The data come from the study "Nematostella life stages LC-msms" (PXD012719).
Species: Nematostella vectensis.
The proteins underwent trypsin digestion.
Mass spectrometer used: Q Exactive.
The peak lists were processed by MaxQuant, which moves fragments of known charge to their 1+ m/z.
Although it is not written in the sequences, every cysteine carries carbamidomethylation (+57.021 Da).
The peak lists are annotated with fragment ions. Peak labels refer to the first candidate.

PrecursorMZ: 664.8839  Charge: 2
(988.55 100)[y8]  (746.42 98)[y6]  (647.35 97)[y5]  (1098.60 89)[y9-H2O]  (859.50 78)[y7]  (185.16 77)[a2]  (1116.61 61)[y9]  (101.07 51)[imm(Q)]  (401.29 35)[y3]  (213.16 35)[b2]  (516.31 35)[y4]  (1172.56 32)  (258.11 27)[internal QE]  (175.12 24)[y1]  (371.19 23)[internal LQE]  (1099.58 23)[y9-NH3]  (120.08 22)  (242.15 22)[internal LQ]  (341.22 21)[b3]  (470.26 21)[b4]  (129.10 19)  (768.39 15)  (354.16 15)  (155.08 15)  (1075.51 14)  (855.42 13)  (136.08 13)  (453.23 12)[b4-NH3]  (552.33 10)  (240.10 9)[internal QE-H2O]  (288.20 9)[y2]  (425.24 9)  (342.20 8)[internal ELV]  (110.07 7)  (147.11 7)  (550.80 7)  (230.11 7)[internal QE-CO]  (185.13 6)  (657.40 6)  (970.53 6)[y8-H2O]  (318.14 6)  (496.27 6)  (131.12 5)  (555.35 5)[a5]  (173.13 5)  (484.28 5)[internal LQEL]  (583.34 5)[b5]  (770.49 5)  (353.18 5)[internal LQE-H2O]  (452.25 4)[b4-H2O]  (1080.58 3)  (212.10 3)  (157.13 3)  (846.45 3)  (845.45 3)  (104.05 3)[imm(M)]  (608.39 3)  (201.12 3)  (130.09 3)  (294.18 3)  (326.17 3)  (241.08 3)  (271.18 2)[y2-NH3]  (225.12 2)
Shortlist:
* VLQELVMDILR - confident, 99%
Elemental formula: C59H105N15O17S
Error: -0.1 ppm
Matched intensity: 79%
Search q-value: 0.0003
From protein: Coatomer subunit beta (NEMVEDRAFT_v1g124098, A7SMS0)
Position in protein: 318-328